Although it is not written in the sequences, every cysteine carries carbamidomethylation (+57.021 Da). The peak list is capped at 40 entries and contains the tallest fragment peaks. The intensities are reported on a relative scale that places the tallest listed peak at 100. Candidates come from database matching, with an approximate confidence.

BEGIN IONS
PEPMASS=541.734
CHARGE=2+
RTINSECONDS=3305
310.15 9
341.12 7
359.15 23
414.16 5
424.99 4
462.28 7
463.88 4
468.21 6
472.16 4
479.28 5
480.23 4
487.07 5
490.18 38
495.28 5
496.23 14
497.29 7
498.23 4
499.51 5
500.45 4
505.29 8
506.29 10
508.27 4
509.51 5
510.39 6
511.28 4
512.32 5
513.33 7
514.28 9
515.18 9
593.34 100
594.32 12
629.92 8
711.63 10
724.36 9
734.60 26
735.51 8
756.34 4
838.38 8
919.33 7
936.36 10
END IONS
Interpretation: (fo)-SENMPWYK
Probability: 80%
Other possibilities: S(fo)ENMPWYK (10%)
Species: Trypanosoma cruzi
Observed mass: 1081.453 Da
Labelled peaks (top candidate): 310.15 (y2), 341.12 (b3-18), 359.15 (b3), 472.16 (b4-18), 479.28 (y3-17), 490.18 (b4), 496.23 (y3), 593.34 (y4), 594.32 (y4 isotope), 724.36 (y5), 756.34 (b6-17), 838.38 (y6), 919.33 (b7-17), 936.36 (b7)

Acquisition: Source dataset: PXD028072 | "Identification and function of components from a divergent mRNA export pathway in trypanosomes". This one is from Trypanosoma cruzi Dm28c. Sample details: strain: Dm28c; genotype: wild type. Proteolysis was carried out with trypsin. These spectra were measured on LTQ Orbitrap XL ETD. Fragment m/z values are accurate only to about 0.5.